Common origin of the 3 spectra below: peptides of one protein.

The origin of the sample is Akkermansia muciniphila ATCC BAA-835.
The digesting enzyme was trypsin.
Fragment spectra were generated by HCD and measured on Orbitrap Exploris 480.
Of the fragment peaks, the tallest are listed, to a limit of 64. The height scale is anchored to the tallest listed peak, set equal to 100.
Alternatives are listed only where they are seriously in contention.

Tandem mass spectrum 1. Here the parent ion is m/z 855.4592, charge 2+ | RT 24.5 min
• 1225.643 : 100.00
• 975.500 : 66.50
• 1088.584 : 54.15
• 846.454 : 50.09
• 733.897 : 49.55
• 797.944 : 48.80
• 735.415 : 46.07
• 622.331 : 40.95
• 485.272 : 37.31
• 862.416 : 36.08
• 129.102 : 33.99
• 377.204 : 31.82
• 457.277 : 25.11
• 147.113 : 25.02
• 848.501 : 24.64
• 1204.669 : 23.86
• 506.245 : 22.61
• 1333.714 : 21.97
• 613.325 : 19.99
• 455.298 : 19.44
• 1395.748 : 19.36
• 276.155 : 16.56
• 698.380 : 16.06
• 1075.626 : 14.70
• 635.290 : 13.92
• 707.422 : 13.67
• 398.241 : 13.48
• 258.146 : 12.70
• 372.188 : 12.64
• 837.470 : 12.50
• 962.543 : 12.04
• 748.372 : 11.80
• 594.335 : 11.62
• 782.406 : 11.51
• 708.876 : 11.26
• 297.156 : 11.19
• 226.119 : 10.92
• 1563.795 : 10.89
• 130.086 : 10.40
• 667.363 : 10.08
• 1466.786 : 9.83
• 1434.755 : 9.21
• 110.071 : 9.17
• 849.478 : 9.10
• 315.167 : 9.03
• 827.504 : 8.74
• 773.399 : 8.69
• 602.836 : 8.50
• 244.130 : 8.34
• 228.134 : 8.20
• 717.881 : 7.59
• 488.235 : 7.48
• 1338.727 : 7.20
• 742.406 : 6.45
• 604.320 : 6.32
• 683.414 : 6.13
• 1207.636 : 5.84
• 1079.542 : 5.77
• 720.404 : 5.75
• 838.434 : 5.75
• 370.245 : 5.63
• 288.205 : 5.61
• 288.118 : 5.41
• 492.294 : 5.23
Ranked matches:
- DKAGIHIINLEETEK (99%)
What each peak is: 1225.64 is y10+, 975.50 is y8+, 1088.58 is y9+, 846.45 is prec-H2O++, 733.90 is y13++, 797.94 is y14++, 735.42 is b7+, 622.33 is b6+, 485.27 is b5+, 862.42 is y7+, 129.10 is y1-H2O+, 377.20 is y3+, 457.28 is a5+, 147.11 is y1+, 848.50 is b8+, 1204.67 is b11+, 506.25 is y4+, 1333.71 is b12+, 613.33 is y10++, 1395.75 is y12+, 276.16 is y2+, 698.38 is y12++, 1075.63 is b10+, 635.29 is y5+, 707.42 is a7+, 258.15 is y2-H2O+, 372.19 is b4+, 962.54 is b9+, 748.37 is y6+, 594.34 is a6+, 782.41 is b14++, 708.88 is b13-H2O++, 297.16 is b3-H2O+, 226.12 is b2-H2O+, 1563.80 is b14+, 130.09 is y1-NH3+, 667.36 is b12++, 1466.79 is y13+, 1434.76 is b13+, 110.07 is immonium H, 315.17 is b3+, 773.40 is b14-H2O++, 602.84 is b11++, 244.13 is b2+, 228.13 is int. IN, 717.88 is b13++, 488.24 is y4-H2O+, 1338.73 is y11+, 604.32 is b6-H2O+, 1207.64 is y10-H2O+, 370.25 is int. KAGI

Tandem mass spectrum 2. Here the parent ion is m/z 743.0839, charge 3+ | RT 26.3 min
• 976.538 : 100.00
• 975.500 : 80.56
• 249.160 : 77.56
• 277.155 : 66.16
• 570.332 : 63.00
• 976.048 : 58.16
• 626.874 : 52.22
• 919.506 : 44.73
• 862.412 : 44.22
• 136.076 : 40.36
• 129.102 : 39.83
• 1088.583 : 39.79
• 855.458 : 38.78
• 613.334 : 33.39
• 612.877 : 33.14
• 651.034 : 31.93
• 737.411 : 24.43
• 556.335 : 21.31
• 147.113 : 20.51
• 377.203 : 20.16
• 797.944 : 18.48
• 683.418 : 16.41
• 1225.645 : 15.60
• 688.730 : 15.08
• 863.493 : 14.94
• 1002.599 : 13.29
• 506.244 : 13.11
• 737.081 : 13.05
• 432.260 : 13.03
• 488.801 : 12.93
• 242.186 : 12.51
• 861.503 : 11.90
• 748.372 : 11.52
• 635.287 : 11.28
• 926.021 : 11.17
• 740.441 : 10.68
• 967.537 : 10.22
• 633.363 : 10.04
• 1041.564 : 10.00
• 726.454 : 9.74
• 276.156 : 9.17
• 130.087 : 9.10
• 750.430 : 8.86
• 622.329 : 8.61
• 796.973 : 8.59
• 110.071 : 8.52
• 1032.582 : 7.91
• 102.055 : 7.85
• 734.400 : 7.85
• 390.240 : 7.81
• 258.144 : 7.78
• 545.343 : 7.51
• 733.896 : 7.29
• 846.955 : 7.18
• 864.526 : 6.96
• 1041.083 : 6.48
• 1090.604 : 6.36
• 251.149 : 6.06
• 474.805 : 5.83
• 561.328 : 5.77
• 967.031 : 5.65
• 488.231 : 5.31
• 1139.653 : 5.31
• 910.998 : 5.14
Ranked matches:
- YLLKDKAGIHIINLEETEK (99%)
What each peak is: 976.54 is b17++, 975.50 is y8+, 249.16 is a2+, 277.16 is b2+, 570.33 is b10++, 976.05 is y17++, 626.87 is b11++, 919.51 is y16++, 862.41 is y7+, 136.08 is immonium Y, 129.10 is y1-H2O+, 1088.58 is y9+, 855.46 is y15++, 651.03 is y17+++, 737.41 is prec-NH3+++, 147.11 is y1+, 377.20 is y3+, 797.94 is y14++, 683.42 is b12++, 1225.65 is y10+, 688.73 is y18+++, 1002.60 is b9+, 506.24 is y4+, 737.08 is prec-H2O+++, 242.19 is int. LK, 861.50 is b15++, 748.37 is y6+, 635.29 is y5+, 926.02 is b16++, 740.44 is b13++, 967.54 is b17-H2O++, 633.36 is b5+, 276.16 is y2+, 130.09 is y1-NH3+, 796.97 is b14++, 110.07 is immonium H, 1032.58 is y18++, 102.06 is immonium E, 734.40 is y13++ 13C, 390.24 is b3+, 258.14 is y2-H2O+, 733.90 is y13++, 251.15 is int. IH, 561.33 is b10-H2O++, 967.03 is y17-H2O++, 488.23 is y4-H2O+, 1139.65 is b10+, 911.00 is y16-NH3++

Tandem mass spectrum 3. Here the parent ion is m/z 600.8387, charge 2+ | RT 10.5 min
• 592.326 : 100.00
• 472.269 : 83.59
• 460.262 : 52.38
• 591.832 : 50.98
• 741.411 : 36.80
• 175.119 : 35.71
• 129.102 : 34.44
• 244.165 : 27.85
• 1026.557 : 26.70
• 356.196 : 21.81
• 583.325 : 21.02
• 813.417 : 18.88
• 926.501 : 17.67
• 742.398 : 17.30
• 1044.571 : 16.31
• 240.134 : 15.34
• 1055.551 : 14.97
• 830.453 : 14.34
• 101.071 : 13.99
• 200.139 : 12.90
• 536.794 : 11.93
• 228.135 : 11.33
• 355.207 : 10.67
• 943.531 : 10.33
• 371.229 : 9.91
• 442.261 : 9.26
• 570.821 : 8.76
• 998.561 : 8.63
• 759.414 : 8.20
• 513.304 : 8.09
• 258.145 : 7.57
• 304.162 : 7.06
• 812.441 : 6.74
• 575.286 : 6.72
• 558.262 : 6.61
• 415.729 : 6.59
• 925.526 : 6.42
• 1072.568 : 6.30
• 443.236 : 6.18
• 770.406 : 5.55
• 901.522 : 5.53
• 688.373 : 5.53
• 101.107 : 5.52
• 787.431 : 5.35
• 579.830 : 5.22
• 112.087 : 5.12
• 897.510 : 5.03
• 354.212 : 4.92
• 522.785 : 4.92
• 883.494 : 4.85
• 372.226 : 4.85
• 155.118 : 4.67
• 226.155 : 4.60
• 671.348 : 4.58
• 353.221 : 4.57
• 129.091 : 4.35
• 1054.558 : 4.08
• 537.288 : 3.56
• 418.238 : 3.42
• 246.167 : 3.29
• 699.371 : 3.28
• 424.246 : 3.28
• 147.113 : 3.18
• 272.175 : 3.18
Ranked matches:
- KELAALDRER (99%)
What each peak is: 592.33 is prec-NH3++, 472.27 is y8++, 460.26 is y3+, 591.83 is prec-H2O++, 741.41 is b7+, 175.12 is y1+, 1026.56 is b9+, 813.42 is y7-NH3+, 926.50 is y8-NH3+, 240.13 is b2-H2O+, 1055.55 is y9-NH3+, 830.45 is y7+, 536.79 is y9++, 943.53 is y8+, 371.23 is b3+, 442.26 is b4+, 998.56 is a9+, 759.41 is y6+, 513.30 is b5+, 258.15 is b2+, 304.16 is y2+, 812.44 is y7-H2O+, 575.29 is y4+, 558.26 is y4-NH3+, 415.73 is y7++, 925.53 is y8-H2O+, 1072.57 is y9+, 443.24 is y3-NH3+, 688.37 is y5+, 101.11 is a1+, 112.09 is immonium R-NH3, 897.51 is b8+, 671.35 is y5-NH3+, 353.22 is b3-H2O+, 1054.56 is y9-H2O+

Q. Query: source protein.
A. Small ribosomal subunit protein uS2 (rpsB, B2UPX6).

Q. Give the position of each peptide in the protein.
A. YLLKDKAGIHIINLEETEK (30-48), DKAGIHIINLEETEK (34-48), KELAALDRER (132-141).

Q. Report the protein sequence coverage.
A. Sequence coverage is 13% (29 of 231 residues).